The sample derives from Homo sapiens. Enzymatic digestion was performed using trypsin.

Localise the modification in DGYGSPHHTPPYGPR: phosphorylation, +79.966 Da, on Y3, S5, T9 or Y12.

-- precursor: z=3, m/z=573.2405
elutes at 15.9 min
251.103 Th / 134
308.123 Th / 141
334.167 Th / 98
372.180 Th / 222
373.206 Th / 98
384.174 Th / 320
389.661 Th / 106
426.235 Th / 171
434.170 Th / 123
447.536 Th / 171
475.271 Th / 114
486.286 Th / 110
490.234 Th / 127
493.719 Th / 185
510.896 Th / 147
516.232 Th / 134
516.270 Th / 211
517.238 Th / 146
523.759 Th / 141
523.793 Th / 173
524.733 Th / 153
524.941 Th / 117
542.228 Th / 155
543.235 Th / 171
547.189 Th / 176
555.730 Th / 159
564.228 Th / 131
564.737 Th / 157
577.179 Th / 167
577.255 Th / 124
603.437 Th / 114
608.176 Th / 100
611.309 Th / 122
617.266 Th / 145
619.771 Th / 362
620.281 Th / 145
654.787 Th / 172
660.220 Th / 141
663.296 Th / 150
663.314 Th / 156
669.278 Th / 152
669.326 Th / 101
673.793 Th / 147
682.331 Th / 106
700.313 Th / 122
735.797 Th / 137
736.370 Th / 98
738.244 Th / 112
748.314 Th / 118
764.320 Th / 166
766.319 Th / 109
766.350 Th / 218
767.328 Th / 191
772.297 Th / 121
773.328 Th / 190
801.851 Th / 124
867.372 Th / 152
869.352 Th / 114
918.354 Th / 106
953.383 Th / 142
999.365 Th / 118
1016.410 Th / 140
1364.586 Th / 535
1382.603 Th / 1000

With the modification on Y12 there is a fit to y5 at 669.278 and y6 at 766.319; with it on T9 there is not. Supporting ion data: y10 2+ at 619.771, y5 at 669.278 and y7 at 867.372. Fit: Y12, not S5. y10 2+ at 619.771, y5 at 669.278 and y12 at 1382.603: consistent with Y12, not with Y3. The modification sits at Y12, so the peptide is DGYGSPHHTPPY(ph)GPR.

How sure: near certain
Annotated peaks:
1382.603 y12
1364.586 y12-H2O
619.771 y10 2+
773.328 y13 2+
493.719 y8-H2O 2+
654.787 y11-NH3 2+
764.320 y13-H2O 2+
564.737 b11-H2O 2+
669.278 y5
867.372 y7
663.296 y11 2+
308.123 a3
801.851 y14 2+
772.297 b14 2+
766.319 y6